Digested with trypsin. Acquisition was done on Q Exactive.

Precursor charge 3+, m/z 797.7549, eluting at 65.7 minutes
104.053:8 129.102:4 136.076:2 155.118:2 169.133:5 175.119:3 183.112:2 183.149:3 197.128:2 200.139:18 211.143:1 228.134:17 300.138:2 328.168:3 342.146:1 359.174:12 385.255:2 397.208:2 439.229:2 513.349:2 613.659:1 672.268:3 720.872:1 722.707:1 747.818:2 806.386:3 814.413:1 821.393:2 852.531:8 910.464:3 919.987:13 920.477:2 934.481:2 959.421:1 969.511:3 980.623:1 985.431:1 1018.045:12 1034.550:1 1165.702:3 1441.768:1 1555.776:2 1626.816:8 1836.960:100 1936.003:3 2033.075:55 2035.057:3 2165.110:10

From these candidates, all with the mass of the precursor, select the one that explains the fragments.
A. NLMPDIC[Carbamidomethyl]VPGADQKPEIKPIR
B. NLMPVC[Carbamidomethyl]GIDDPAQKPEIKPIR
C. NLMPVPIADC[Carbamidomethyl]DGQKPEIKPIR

C

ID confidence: near certain
Peak assignments: 104.05 (imm M); 169.13 (int. PV-CO); 175.12 (y(1)); 183.15 (int. PI-CO); 197.13 (int. PV); 200.14 (a(2)); 211.14 (int. PI); 228.13 (b(2)); 328.17 (int. MPV); 342.15 (b(3)-NH3); 359.17 (b(3)); 385.26 (y(3)); 397.21 (int. PIAD); 513.35 (y(4)); 672.27 (int. PIADC[Carbamidomethyl]D); 852.53 (y(7)); 910.46 (y(16)-NH3(2+)); 980.62 (y(8)); 1165.70 (y(10)); 1555.78 (y(13)); 1626.82 (y(14)); 1836.96 (y(16)); 2033.08 (y(18))